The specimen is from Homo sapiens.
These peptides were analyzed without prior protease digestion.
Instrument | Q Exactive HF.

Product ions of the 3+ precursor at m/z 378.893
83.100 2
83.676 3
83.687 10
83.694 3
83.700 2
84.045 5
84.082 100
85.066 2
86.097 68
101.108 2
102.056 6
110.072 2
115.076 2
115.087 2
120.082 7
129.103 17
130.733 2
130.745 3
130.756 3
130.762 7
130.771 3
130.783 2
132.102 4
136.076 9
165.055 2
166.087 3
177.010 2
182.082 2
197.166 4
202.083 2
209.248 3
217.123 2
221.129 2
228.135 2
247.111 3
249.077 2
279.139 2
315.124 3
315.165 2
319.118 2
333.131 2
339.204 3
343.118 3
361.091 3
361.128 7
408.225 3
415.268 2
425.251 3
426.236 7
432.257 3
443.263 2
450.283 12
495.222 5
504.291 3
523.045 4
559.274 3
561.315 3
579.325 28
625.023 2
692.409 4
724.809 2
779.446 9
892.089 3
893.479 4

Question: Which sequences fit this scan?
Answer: KINSIEKRF (99%)

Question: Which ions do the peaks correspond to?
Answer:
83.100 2 ?
83.676 3 ?
83.687 10 ?
83.694 3 ?
83.700 2 ?
84.045 5 E-H2O immonium
84.082 100 K-NH3 immonium
85.066 2 ?
86.097 68 L/I immonium
101.108 2 a1
102.056 6 E immonium
110.072 2 ?
115.076 2 ?
115.087 2 ?
120.082 7 F immonium
129.103 17 ?
130.733 2 ?
130.745 3 ?
130.756 3 ?
130.762 7 ?
130.771 3 ?
130.783 2 ?
132.102 4 ?
136.076 9 ?
165.055 2 ?
166.087 3 y1
177.010 2 ?
182.082 2 ?
197.166 4 ?
202.083 2 ?
209.248 3 ?
217.123 2 ?
221.129 2 ?
228.135 2 ?
247.111 3 ?
249.077 2 ?
279.139 2 ?
315.124 3 ?
315.165 2 int. INS
319.118 2 ?
333.131 2 ?
339.204 3 b3-NH3
343.118 3 ?
361.091 3 ?
361.128 7 ?
408.225 3 ?
415.268 2 a4
425.251 3 b4-H2O
426.236 7 b4-NH3
432.257 3 ?
443.263 2 b4
450.283 12 y3
495.222 5 ?
504.291 3 ?
523.045 4 ?
559.274 3 ?
561.315 3 y4-H2O
579.325 28 y4
625.023 2 ?
692.409 4 y5
724.809 2 ?
779.446 9 y6
892.089 3 ?
893.479 4 y7